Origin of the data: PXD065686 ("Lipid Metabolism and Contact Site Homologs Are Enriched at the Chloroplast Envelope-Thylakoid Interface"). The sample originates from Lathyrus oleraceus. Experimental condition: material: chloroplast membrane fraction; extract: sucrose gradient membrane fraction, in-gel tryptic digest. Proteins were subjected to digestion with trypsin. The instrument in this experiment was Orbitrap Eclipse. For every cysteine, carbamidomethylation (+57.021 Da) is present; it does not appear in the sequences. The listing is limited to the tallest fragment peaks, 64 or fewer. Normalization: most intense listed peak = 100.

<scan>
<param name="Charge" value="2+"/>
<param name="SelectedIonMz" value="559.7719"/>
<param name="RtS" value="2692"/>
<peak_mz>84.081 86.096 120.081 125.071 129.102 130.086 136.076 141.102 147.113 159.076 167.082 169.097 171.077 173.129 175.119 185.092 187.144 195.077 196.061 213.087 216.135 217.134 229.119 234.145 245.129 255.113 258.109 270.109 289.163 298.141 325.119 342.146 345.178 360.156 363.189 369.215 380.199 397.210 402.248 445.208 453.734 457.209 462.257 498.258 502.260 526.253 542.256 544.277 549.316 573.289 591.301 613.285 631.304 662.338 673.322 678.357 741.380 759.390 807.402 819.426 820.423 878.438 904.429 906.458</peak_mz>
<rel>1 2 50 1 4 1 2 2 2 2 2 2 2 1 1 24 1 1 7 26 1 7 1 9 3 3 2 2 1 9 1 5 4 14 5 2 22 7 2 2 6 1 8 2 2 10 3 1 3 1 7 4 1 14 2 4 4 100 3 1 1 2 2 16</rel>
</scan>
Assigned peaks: 84.081 [imm(K-NH3)]; 120.081 [imm(F)]; 129.102 [y(1)-H2O]; 130.086 [y(1)-NH3]; 141.102 [PA-CO internal]; 147.113 [y(1)]; 169.097 [PA internal]; 185.092 [a(2)]; 195.077 [b(2)-H2O]; 213.087 [b(2)]; 216.135 [y(2)-H2O]; 217.134 [PF-CO internal]; 229.119 [EV internal]; 234.145 [y(2)]; 245.129 [PF internal]; 298.141 [PAE internal]; 342.146 [b(3)-H2O]; 345.178 [y(3)-H2O]; 360.156 [b(3)]; 363.189 [y(3)]; 380.199 [y(7)++]; 397.210 [PAEV internal]; 445.208 [FPAE internal]; 453.734 [y(8)++]; 457.209 [b(4)]; 462.257 [y(4)]; 502.260 [y(9)++]; 526.253 [PAEVE internal]; 573.289 [y(5)-H2O]; 591.301 [y(5)]; 613.285 [PAEVES internal]; 662.338 [y(6)]; 741.380 [y(7)-H2O]; 759.390 [y(7)]; 906.458 [y(8)]
Proposed sequence: DPFPAEVESK
Confidence in the match: high, 99%
PTMs: none; Molecular formula: C50H75N11O18; Theoretical neutral mass: 1117.5292 Da; Explained intensity: 86%; Bond coverage: 9 of 9; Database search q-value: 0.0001; From protein: 4a-hydroxytetrahydrobiopterin dehydratase (KIW84_061359, A0A9D4W4U8); Protein positions: 104-113; Protein's organism: Pisum sativum; Precursor neutral mass: 1117.529 Da; Residues the ladder does not order: none
Another precursor seems to contribute: IGKPTNTSAEEFLNR/3 at m/z 559.63, with 175.119 [y(1)]; 289.163 [y(2)]; 402.248 [y(3)]; 549.316 [y(4)]; 678.357 [y(5)]; 807.402 [y(6)]; 878.438 [y(7)]